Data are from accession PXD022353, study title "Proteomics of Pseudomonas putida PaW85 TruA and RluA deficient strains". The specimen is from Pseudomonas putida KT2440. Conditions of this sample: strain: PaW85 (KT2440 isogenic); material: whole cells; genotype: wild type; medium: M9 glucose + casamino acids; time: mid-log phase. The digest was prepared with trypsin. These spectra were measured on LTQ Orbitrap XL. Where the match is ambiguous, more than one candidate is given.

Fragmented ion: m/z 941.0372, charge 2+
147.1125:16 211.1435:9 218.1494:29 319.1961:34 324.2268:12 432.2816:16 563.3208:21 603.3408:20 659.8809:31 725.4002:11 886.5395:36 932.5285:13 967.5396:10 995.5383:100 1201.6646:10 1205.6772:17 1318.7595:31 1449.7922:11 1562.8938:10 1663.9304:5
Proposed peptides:
- LRQQNNQIPIIMLTAK (confidence 90%)
Modifications: none; Molecular formula: C82H145N25O23S; Matched intensity: 98%; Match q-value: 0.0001; Source protein: DNA-binding dual transcriptional regulator OmpR (ompR, Q88R87); Organism: Pseudomonas putida; Neutral mass: 1880.060 Da; Order not shown by the fragments: L1-I8, P9-I10
Assigned peaks: 995.5383 [b8] | 886.5395 [y8] | 319.1961 [y3] | 659.8809 [b11^2+] | 1318.7595 [b11] | 218.1494 [y2] | 563.3208 [y5] | 603.3408 [b10^2+] | 1205.6772 [b10] | 432.2816 [y4] | 147.1125 [y1] | 932.5285 [precursor-17^2+] | 324.2268 [int(IPI)] | 1449.7922 [b12] | 725.4002 [b12^2+] | 1562.8938 [b13] | 967.5396 [a8] | 211.1435 [int(IP)] | 1663.9304 [b14]